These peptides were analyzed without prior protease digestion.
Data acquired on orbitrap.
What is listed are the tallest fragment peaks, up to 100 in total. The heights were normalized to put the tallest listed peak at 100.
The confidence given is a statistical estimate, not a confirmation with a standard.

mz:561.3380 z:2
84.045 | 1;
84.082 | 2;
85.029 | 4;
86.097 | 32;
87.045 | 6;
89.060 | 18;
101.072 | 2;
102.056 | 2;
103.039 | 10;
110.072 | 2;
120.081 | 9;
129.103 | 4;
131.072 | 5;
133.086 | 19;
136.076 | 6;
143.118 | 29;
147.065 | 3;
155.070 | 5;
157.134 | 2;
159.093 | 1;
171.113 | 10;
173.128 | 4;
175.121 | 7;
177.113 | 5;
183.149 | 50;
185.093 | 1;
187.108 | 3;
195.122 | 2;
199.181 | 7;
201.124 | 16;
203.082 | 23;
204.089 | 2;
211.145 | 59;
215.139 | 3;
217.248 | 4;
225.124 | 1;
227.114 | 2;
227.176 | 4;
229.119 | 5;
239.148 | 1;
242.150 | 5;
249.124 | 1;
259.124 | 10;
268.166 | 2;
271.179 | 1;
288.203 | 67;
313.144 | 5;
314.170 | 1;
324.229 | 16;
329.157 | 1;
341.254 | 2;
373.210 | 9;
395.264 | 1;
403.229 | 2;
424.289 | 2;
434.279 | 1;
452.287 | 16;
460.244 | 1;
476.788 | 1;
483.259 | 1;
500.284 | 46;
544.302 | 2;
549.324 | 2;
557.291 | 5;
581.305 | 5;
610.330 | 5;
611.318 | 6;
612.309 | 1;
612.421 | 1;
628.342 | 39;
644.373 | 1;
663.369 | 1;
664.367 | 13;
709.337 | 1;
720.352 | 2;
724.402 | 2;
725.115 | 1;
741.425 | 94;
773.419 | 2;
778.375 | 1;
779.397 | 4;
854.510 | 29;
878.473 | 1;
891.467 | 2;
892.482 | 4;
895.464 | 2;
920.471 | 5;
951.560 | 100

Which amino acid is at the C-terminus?
Arginine, symbol R.

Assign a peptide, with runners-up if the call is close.
AVPLIQPDLR
Certainty: 99%

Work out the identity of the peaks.
* 84.045 = imm. Q-17
* 86.097 = imm. L/I
* 101.072 = imm. Q
* 143.118 = a2
* 171.113 = b2
* 175.121 = y1
* 183.149 = internal-PL-28
* 199.181 = internal-LI-28
* 201.124 = internal-DL-28
* 211.145 = internal-PL
* 227.176 = internal-LI
* 229.119 = internal-DL
* 242.150 = internal-IQ
* 268.166 = b3
* 271.179 = y2-17
* 288.203 = y2
* 324.229 = internal-PLI
* 403.229 = y3
* 452.287 = internal-PLIQ
* 483.259 = y4-17
* 500.284 = y4
* 610.330 = y5-18
* 611.318 = y5-17
* 628.342 = y5
* 664.367 = internal-PLIQPD
* 724.402 = y6-17
* 741.425 = y6
* 854.510 = y7
* 951.560 = y8

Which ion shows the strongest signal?
m/z 951.560: y8, the last 8 residues (PLIQPDLR), charge 1+.

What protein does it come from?
WAS protein family homolog 2 (WASH2P, Q6VEQ5), residues 16 to 25 (not unique: other genes encoding it, 1).

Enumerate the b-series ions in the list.
b2 and b3.